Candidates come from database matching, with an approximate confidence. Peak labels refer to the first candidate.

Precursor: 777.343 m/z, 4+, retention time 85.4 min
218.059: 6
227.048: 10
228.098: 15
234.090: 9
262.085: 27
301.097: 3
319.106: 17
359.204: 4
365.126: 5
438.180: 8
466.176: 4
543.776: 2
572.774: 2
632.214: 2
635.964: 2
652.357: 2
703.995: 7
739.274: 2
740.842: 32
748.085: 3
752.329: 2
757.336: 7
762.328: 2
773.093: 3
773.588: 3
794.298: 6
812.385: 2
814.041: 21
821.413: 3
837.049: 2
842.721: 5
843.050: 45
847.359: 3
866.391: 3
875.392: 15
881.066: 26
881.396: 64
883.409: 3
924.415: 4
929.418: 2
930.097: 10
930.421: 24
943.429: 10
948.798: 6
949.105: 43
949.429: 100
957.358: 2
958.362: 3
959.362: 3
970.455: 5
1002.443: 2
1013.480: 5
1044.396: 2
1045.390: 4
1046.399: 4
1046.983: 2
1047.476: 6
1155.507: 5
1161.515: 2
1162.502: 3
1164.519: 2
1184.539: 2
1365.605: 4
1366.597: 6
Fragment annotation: {"359.204": "y3 +PSR", "543.776": "y10^2", "740.842": "y13^2 +FSC(cam)", "875.392": "y16^2 +PGN(deam)", "635.964": "y17^3 +R", "703.995": "y19^3 +GF", "757.336": "y20^3 +C(cam)", "814.041": "y22^3 +IG", "843.050": "y23^3 +S", "881.066": "y24^3 +N", "1002.443": "y27^3 +C(cam)GF", "262.085": "b2 +TC(cam)", "319.106": "b3 +G", "466.176": "b4 +F", "652.357": "y6-NH3", "812.385": "y7-NH3", "970.455": "y9-NH3", "866.391": "y16-H2O^2", "1046.983": "y19-NH3^2", "1155.507": "y21-NH3^2", "301.097": "b3-H2O", "762.328": "b7-H2O", "234.090": "a2", "438.180": "a4", "773.093": "p-NH3^4", "218.059": "int C(cam)G", "365.126": "int C(cam)GF", "881.396": "y24^3 M+1"}
Leading candidate: TC(cam)GFNSIGC(cam)GFRPGN(deam)FSC(cam)VSAC(cam)GPRPSR
How sure: fairly confident
Modified residues: carbamidomethylation on C2, carbamidomethylation on C9, deamidation on N15, carbamidomethylation on C18 and carbamidomethylation on C22 | Calculated monoisotopic mass: 3105.3426 Da | Intensity explained: 52% | Backbone bonds with an ion: 13 of 27 | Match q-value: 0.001 | Taxon: Homo sapiens | Observed mass: 3105.343 Da

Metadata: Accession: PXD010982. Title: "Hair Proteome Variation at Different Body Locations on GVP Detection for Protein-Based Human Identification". Taxonomy: Homo sapiens. Recorded for this sample: material: hair. Protease: trypsin. Acquired on Q Exactive with HCD.